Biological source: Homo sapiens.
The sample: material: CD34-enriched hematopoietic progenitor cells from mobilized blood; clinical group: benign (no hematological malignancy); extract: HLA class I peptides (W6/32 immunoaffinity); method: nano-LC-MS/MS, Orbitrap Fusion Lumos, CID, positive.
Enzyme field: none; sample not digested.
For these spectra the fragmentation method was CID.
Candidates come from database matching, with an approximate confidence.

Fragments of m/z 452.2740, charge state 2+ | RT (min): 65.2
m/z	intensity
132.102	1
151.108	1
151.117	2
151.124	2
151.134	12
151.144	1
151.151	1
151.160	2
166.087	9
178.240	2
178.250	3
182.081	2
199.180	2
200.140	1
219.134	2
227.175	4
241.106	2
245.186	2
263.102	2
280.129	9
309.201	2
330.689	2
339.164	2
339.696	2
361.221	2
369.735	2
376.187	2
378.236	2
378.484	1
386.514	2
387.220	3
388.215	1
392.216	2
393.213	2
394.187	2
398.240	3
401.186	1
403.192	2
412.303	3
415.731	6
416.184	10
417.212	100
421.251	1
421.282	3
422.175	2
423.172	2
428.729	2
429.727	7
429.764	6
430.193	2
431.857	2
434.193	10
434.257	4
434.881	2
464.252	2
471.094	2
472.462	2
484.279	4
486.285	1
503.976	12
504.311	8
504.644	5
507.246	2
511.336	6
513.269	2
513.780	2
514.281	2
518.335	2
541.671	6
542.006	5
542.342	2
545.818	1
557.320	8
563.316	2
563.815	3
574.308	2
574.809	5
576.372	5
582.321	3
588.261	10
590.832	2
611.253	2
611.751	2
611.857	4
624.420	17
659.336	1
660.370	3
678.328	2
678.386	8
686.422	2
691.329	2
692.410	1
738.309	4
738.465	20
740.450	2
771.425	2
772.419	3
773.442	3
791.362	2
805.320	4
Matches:
* RLGLALNF: moderate
Observed mass: 902.533 Da
Peak assignments: 166.087 (y1); 263.102 (y2-NH3); 280.129 (y2); 309.201 (b3-H2O); 361.221 (b7-NH3^2); 369.735 (b7^2); 376.187 (y3-NH3); 393.213 (y3); 464.252 (y4); 511.336 (b5); 624.420 (b6); 738.465 (b7)